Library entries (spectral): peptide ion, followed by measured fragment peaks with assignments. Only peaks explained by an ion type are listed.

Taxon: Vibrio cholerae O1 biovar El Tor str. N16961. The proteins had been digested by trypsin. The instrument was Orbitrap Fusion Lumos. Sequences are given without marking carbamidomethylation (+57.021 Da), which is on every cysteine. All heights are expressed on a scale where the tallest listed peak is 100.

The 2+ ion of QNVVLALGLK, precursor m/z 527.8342
101.07:6.64 [a1]
129.10:9.16 [y1-H2O]
130.09:6.16 [y1-NH3]
147.11:16.50 [y1]
225.10:17.20 [b2-H2O]
226.08:18.10 [b2-NH3]
242.15:3.87 [internal ALG]
243.11:20.35 [b2]
260.20:6.95 [y2]
284.20:3.57 [internal VLA]
317.22:24.38 [y3]
324.17:9.84 [b3-H2O]
325.15:37.77 [b3-NH3]
342.18:11.09 [b3]
355.23:7.02 [internal LALG]
423.24:6.08 [b4-H2O]
424.22:17.93 [b4-NH3]
430.30:20.03 [y4]
501.34:46.85 [y5]
518.83:100.00 [p-H2O 2+]
536.32:5.30 [b5-H2O]
537.31:6.19 [b5-NH3]
607.36:8.74 [b6-H2O]
614.42:95.21 [y6]
713.49:77.29 [y7]
777.46:14.86 [b8-H2O]
812.56:37.18 [y8]
890.55:3.60 [b9-H2O]
926.61:11.33 [y9]
Chance of being right: 99%

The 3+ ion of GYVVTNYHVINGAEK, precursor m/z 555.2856
129.10:12.42 [y1-H2O]
136.08:44.67 [immonium Y]
147.11:11.72 [y1]
171.15:15.57 [internal VV-CO]
173.13:26.52 [internal VT-CO]
183.11:6.09 [internal VT-H2O]
193.10:100.00 [a2]
199.14:8.92 [internal VV]
201.12:37.99 [internal VT]
216.10:7.97 [internal TN]
221.09:37.16 [b2]
320.16:12.16 [b3]
434.24:9.23 [y8 2+]
515.77:7.18 [y9 2+]
518.26:10.49 [y5]
572.79:10.50 [y10 2+]
623.32:44.73 [y11 2+]
631.34:18.71 [y6]
664.34:6.47 [y12-NH3 2+]
672.85:40.04 [y12 2+]
722.38:26.01 [y13 2+]
730.41:20.26 [y7]
867.47:28.35 [y8]
1030.53:8.15 [y9]
1245.62:8.45 [y11]
Chance of being right: 99%

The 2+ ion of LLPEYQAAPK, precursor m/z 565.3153
101.07:22.49 [immonium Q]
129.10:51.86 [y1-H2O]
130.09:14.60 [y1-NH3]
136.08:20.31 [immonium Y]
147.11:37.11 [y1]
199.18:68.55 [a2]
227.18:16.13 [b2]
244.17:41.02 [y2]
452.23:100.00 [y8 2+]
660.30:18.03 [internal PEYQAA]
677.36:42.82 [y6]
806.40:34.25 [y7]
903.46:68.36 [y8]
Chance of being right: 99%

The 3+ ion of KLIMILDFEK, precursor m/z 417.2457
104.05:26.34 [immonium M]
120.08:100.00 [immonium F]
129.10:55.10 [y1-H2O]
130.09:24.38 [y1-NH3]
147.11:50.05 [y1]
258.14:33.84 [y2-H2O]
276.16:22.35 [y2]
355.27:47.61 [b3]
423.22:53.49 [y3]
486.31:83.26 [b4]
538.25:89.44 [y4]
599.40:45.75 [b5]
651.33:61.24 [y5]
Chance of being right: 99%